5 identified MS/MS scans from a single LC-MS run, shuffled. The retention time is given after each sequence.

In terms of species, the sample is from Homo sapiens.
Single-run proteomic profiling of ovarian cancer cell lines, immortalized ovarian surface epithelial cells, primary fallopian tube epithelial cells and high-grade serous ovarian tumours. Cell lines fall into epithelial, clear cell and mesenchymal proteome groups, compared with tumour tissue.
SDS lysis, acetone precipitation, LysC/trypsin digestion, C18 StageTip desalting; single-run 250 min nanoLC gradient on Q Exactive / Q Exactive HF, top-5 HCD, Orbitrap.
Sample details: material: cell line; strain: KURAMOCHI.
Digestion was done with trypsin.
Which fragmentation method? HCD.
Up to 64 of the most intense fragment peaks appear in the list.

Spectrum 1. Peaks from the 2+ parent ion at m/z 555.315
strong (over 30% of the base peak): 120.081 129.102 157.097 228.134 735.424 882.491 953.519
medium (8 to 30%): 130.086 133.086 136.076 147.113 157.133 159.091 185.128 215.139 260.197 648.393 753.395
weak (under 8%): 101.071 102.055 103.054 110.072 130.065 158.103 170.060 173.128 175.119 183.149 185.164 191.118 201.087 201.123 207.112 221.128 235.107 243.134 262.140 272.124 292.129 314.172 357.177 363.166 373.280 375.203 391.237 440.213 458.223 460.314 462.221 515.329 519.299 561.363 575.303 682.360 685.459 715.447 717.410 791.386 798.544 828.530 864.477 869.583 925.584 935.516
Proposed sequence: [+43.0058]-IAFSSTSLLK
Reliability: 0.99
Assignments: {"147.113": "y_1", "260.197": "y_2", "373.280": "y_3", "460.314": "y_4", "561.363": "y_5", "648.393": "y_6", "735.424": "y_7", "882.491": "y_8", "157.097": "b_1", "228.134": "b_2", "375.203": "b_3", "130.086": "y_1-NH3", "717.410": "y_7-H2O", "864.477": "y_8-H2O", "935.516": "y_9-H2O", "129.102": "a_1", "173.128": "SL-CO internal", "201.123": "SL internal", "207.112": "FS-CO internal", "235.107": "FS internal", "120.081": "immonium F", "158.103": "b_1 isotope"}
Eluted at 216.9 min

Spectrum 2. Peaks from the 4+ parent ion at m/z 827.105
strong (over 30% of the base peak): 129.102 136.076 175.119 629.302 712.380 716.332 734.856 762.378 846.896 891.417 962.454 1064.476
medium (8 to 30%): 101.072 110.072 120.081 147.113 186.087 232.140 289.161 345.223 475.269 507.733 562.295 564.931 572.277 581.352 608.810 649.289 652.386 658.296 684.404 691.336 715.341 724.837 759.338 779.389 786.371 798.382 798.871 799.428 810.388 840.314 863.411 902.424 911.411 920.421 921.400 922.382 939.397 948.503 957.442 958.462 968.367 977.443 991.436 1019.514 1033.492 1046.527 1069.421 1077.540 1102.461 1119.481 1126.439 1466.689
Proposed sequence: PC[+57.0215]GC[+57.0215]HEVGATGPTC[+57.0215]EPFGGQC[+57.0215]PC[+57.0215]HAHVIGR
Reliability: 0.99
Assignments: {"175.119": "y_1", "232.140": "y_2", "345.223": "y_3", "581.352": "y_5", "652.386": "y_6", "1046.527": "y_9", "724.837": "y_13(2+)", "798.382": "y_14(2+)", "846.896": "y_15(2+)", "564.931": "y_15(3+)", "911.411": "y_16(2+)", "991.436": "y_17(2+)", "840.314": "b_7", "968.367": "b_9", "1069.421": "b_10", "1126.439": "b_11", "716.332": "y_13-NH3(2+)", "902.424": "y_16-H2O(2+)", "1102.461": "precursor(3+)", "101.072": "immonium Q", "110.072": "immonium H", "120.081": "immonium F"}
Eluted at 101.9 min

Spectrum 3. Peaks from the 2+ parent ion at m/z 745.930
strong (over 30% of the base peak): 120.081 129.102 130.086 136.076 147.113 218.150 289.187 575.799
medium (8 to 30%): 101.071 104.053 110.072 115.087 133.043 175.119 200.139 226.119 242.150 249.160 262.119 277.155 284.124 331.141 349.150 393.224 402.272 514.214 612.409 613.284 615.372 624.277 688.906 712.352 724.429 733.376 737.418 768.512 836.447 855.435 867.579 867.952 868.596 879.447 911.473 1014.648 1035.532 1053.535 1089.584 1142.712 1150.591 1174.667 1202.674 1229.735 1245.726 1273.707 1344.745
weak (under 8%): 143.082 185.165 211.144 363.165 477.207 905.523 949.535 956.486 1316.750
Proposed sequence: [+43.0058]-AFSQFVRPLIAAK
Reliability: 0.99
Assignments: {"147.113": "y_1", "218.150": "y_2", "289.187": "y_3", "402.272": "y_4", "612.409": "y_6", "768.512": "y_7", "867.579": "y_8", "1014.648": "y_9", "1142.712": "y_10", "1229.735": "y_11", "615.372": "y_11(2+)", "688.906": "y_12(2+)", "262.119": "b_2", "349.150": "b_3", "477.207": "b_4", "624.277": "b_5", "879.447": "b_7", "1089.584": "b_9", "1202.674": "b_10", "1273.707": "b_11", "1344.745": "b_12", "129.102": "y_1-H2O", "130.086": "y_1-NH3", "200.139": "y_2-H2O", "331.141": "b_3-H2O", "1174.667": "a_10", "1316.750": "a_12", "737.418": "precursor-NH3(2+)", "115.087": "AA-CO internal", "143.082": "AA internal", "211.144": "PL internal", "363.165": "FSQ internal", "101.071": "immonium Q", "120.081": "immonium F"}
Eluted at 235.4 min

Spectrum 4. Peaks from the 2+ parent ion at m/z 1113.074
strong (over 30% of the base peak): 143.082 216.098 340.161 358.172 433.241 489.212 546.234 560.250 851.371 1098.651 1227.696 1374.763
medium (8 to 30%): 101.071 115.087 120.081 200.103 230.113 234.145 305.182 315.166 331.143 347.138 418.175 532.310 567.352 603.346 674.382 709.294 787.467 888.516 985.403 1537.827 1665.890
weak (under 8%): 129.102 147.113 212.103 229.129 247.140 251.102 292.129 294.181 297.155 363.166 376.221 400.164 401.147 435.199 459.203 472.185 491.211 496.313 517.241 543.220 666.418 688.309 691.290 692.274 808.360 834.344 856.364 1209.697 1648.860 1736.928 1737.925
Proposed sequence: [+43.0058]-VSQMAQYFEPLTLAAVGAASK
Reliability: 0.99
Assignments: {"147.113": "y_1", "234.145": "y_2", "305.182": "y_3", "376.221": "y_4", "433.241": "y_5", "532.310": "y_6", "603.346": "y_7", "674.382": "y_8", "787.467": "y_9", "888.516": "y_10", "1098.651": "y_12", "1227.696": "y_13", "1374.763": "y_14", "1537.827": "y_15", "1665.890": "y_16", "1736.928": "y_17", "143.082": "b_1", "230.113": "b_2", "358.172": "b_3", "489.212": "b_4", "560.250": "b_5", "688.309": "b_6", "851.371": "b_7", "129.102": "y_1-H2O", "1648.860": "y_16-NH3", "212.103": "b_2-H2O", "340.161": "b_3-H2O", "472.185": "b_4-NH3", "543.220": "b_5-NH3", "834.344": "b_7-NH3", "115.087": "a_1", "200.103": "AQ internal", "216.098": "SQ internal", "292.129": "QY internal", "331.143": "QMA internal", "347.138": "SQM internal", "363.166": "AQY internal", "418.175": "SQMA internal", "459.203": "QMAQ internal", "496.313": "PLTLA internal", "567.352": "PLTLAA internal", "101.071": "immonium Q", "120.081": "immonium F", "1737.925": "y_17 isotope"}
Eluted at 252.2 min

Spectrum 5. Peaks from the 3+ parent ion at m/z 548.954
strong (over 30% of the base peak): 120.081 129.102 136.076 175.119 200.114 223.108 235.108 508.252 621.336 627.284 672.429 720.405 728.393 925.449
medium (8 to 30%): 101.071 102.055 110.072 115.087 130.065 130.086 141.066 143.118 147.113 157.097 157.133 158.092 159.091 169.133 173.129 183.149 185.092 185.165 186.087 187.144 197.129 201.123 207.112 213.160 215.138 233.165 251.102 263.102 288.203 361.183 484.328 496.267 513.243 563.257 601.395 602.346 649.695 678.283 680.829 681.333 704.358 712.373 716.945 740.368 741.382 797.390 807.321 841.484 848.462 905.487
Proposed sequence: [+43.0058]-RPSENLGQVLFGER
Reliability: 0.99
Assignments: {"175.119": "y_1", "361.183": "y_3", "508.252": "y_4", "621.336": "y_5", "720.405": "y_6", "848.462": "y_7", "905.487": "y_8", "200.114": "b_1", "513.243": "b_4", "627.284": "b_5", "740.368": "b_6", "797.390": "b_7", "925.449": "b_8", "158.092": "y_1-NH3", "712.373": "a_6", "157.097": "PS-CO internal", "185.092": "PS internal", "185.165": "VL-CO internal", "186.087": "GQ internal", "213.160": "VL internal", "101.071": "immonium Q", "102.055": "immonium E", "120.081": "immonium F"}
Eluted at 192.0 min